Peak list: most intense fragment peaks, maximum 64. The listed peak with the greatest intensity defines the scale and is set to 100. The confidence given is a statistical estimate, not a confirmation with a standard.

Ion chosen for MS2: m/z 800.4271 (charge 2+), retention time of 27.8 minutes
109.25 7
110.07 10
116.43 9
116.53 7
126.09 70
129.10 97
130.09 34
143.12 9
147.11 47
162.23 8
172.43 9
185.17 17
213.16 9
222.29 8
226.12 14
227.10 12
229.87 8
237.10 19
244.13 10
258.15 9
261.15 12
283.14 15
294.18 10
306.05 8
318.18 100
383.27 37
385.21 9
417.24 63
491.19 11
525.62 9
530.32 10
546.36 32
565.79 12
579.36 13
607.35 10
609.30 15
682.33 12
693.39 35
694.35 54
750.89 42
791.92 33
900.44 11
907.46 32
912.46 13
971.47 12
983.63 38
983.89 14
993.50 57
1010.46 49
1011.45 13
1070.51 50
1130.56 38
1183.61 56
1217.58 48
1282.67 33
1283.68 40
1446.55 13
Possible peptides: {"VLK(ac)SHGQDYLVGNK": "95%"}
PTMs: acetylation on K3; Molecular formula: C71H114N20O22; Error: -1.3 ppm; Bond coverage: 11 of 13; Neutral mass: 1598.840 Da
Marked peaks:
110.07  imm H
126.09  imm K(ac)-NH3
129.10  y1-H2O
130.09  y1-NH3
143.12  imm K(ac)
147.11  y1
185.17  a2
213.16  b2
244.13  y2-NH3
258.15  K(ac)S internal
261.15  y2
318.18  y3
383.27  b3
417.24  y4
530.32  y5
565.79  y10^2
579.36  a5
607.35  b5
609.30  y11^2
693.39  y6
694.35  y12^2
750.89  y13^2
791.92  prec-NH3^2
907.46  b8
993.50  y9
1070.51  b9
1130.56  y10
1183.61  b10
1217.58  y11
1282.67  b11
1283.68  b11 isotope

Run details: The origin of the sample is Homo sapiens. Sample details: method: Q Exactive, LC-MS/MS. The peptides come from proteins digested with trypsin. The fragments were produced by HCD.